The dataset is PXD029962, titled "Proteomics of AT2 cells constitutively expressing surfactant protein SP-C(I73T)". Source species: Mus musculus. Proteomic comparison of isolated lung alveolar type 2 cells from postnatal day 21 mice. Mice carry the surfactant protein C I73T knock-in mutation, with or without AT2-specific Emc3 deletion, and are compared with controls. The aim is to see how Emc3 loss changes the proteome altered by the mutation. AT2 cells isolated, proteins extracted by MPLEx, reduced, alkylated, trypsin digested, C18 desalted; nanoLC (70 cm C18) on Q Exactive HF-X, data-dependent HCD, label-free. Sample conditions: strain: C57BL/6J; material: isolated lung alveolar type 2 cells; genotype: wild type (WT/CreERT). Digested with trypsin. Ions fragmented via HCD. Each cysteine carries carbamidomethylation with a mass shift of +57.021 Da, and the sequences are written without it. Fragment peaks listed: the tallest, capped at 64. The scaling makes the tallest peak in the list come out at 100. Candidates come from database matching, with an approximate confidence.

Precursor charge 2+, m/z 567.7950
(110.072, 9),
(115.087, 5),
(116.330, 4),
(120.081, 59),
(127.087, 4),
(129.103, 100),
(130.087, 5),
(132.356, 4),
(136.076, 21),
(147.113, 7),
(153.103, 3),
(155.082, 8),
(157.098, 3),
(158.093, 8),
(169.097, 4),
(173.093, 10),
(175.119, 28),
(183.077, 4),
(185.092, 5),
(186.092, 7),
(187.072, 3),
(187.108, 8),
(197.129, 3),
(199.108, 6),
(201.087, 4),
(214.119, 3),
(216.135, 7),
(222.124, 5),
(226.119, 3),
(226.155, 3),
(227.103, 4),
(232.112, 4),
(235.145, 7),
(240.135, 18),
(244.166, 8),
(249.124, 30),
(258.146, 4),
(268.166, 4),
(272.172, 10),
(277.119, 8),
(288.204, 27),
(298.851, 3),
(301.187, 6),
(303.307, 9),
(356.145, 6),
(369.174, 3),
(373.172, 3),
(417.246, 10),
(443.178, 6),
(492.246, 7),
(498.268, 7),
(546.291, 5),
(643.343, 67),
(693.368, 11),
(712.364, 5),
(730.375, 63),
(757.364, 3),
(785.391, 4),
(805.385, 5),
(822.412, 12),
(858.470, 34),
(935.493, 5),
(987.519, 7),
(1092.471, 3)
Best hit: FEKSPEELR (0.99)
Elemental formula: C50H79N13O17
Mass error: +3.3 ppm
Matched intensity: 55%
Bonds covered: 8 of 8
Measured neutral mass: 1133.575 Da
Cleavage: one end was not made by the enzyme
Residues the ladder does not order: none
Peak identities:
immonium F 120.081
int(SP-CO) 157.098
y(1)-NH3 158.093
y(1) 175.119
int(SP) 185.092
int(PE-CO) 199.108
int(KS) 216.135
int(PE) 227.103
int(EK-H2O) 240.135
a(2) 249.124
int(EK) 258.146
b(2) 277.119
y(2) 288.204
int(PEE) 356.145
y(3) 417.246
int(SPEE) 443.178
b(4) 492.246
y(4) 546.291
y(5) 643.343
y(6)-H2O 712.364
y(6) 730.375
y(7) 858.470
y(8) 987.519